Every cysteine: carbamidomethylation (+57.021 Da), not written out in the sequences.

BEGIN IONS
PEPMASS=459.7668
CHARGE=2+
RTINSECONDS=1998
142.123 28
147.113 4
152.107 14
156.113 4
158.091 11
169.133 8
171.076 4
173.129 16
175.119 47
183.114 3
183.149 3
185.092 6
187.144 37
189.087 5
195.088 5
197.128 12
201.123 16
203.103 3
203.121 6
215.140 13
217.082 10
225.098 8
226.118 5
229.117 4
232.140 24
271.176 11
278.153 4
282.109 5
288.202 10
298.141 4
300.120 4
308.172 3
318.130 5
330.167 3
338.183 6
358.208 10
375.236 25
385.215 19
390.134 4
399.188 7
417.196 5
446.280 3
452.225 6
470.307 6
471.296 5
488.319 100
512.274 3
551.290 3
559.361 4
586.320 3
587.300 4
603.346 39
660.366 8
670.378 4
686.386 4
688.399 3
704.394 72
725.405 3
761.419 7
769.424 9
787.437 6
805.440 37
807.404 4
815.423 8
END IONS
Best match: LTTDLSLR (confidence 99%)
Modified residues: none; Cleavage: one end was not made by the enzyme
Fragment ions:
488.32 y4
704.39 y6
175.12 y1
603.35 y5
187.14 a2
805.44 y7
375.24 y3
201.12 int(LS)
173.13 int(LS-CO)
215.14 b2
197.13 b2-H2O
271.18 y2-NH3
158.09 y1-NH3
217.08 int(TD)
288.20 y2
358.21 y3-NH3
185.09 int(TT-H2O)
470.31 y4-H2O
787.44 y7-H2O
318.13 int(TTD)
417.20 int(TDLS)
471.30 y4-NH3
189.09 int(TD-CO)
229.12 int(DL)
686.39 y6-H2O
300.12 int(TTD-H2O)
203.10 int(TT)
586.32 y5-NH3
330.17 int(TDL)
183.11 int(LS-H2O)

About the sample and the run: The material is from Madurella mycetomatis. Proteins were subjected to digestion with trypsin. The instrument in this experiment was Q Exactive; ions were fragmented by HCD.